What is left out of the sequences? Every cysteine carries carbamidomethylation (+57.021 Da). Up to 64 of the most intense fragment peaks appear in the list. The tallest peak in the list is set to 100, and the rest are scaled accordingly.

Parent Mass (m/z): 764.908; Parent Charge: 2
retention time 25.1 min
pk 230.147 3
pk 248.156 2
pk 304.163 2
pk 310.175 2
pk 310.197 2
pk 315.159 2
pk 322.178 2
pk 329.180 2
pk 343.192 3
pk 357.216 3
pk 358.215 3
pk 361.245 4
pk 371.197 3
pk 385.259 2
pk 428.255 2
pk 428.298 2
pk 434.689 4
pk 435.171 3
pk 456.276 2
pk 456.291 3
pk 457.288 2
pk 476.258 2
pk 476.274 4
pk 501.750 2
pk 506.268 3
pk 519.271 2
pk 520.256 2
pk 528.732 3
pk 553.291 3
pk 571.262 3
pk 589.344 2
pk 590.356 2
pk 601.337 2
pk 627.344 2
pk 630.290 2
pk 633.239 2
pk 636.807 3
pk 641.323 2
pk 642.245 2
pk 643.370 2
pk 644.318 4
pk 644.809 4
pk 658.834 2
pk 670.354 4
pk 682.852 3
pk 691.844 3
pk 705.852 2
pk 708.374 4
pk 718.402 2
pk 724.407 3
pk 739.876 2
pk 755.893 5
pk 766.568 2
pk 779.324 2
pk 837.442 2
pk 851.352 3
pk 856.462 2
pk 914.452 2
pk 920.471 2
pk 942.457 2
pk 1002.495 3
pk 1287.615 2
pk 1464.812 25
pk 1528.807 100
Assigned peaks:
* 230.15 = y2-18
* 248.16 = y2
* 357.22 = b3
* 361.25 = y3
* 456.28 = b4
* 476.27 = y4
* 501.75 = y8(2+)
* 589.34 = y5
* 641.32 = b11(2+)
* 644.32 = y11(2+)
* 682.85 = b12-18(2+)
* 691.84 = b12(2+)
* 708.37 = y12(2+)
* 718.40 = y6
* 755.89 = prec-18(2+)
* 837.44 = y7-18
* 1002.50 = y8
* 1287.62 = y11
* 1528.81 = prec
Best candidate: LKDVAM(ox)HELDLTK (confident)
Calculated mass: 1527.7967 Da; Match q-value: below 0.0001; From protein: 2'-deoxycytidine 5'-triphosphate deaminase (CCNA_02320, A0A0H3C8S3); Protein positions: 67-79; Residues the ladder does not order: M6-H7

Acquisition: Sampled organism(s): Caulobacter vibrioides NA1000. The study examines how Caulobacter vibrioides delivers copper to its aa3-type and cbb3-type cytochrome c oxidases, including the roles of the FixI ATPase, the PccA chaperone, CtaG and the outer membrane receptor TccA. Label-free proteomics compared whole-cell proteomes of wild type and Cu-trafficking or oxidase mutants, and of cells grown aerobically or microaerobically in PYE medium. Sample conditions: strain: NA1000; material: whole cells. Protein digestion was performed with trypsin. The peptides were measured on timsTOF Pro.